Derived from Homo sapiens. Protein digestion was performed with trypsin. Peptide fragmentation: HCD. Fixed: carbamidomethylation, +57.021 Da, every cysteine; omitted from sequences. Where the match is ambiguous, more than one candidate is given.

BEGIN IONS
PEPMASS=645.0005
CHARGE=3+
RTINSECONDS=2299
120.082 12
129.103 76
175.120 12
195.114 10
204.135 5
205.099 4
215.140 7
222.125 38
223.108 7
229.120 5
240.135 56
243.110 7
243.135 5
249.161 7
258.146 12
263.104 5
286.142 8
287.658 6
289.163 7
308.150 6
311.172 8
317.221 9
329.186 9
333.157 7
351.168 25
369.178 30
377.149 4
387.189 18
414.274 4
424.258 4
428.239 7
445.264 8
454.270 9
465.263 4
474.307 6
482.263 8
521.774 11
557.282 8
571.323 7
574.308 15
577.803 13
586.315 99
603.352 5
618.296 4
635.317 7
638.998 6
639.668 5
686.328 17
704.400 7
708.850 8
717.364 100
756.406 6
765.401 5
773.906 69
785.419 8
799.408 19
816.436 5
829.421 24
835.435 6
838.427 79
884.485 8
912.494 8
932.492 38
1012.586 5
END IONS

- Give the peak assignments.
  F immonium = 120.08 | y1 = 175.12 | int EI-CO = 215.14 | b2-H2O = 240.14 | int NQ = 243.11 | int EI = 243.14 | b2 = 258.15 | int FD = 263.10 | y4++ = 287.66 | y2 = 289.16 | b3-H2O = 369.18 | int FDN = 377.15 | b3 = 387.19 | y3-NH3 = 428.24 | y3 = 445.26 | y7++ = 465.26 | b4-H2O = 482.26 | y4-NH3 = 557.28 | y4 = 574.31 | y9-NH3++ = 577.80 | y9++ = 586.32 | y10-NH3++ = 635.32 | parent-H2O+++ = 639.00 | y5-NH3 = 686.33 | y11-NH3++ = 708.85 | y11++ = 717.36 | y12++ = 773.91 | y6-NH3 = 799.41 | y6 = 816.44 | y13-H2O++ = 829.42 | y13++ = 838.43 | y7-NH3 = 912.49

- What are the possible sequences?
  - EKEIFDNQLLEERNR (99%)

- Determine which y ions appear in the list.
  y1, y2, y3, y4, y6, y7, y9, y11, y12 and y13.

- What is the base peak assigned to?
  The ion at m/z 717.364 is y11++, corresponding to the last 11 residues (FDNQLLEERNR), charge 2+.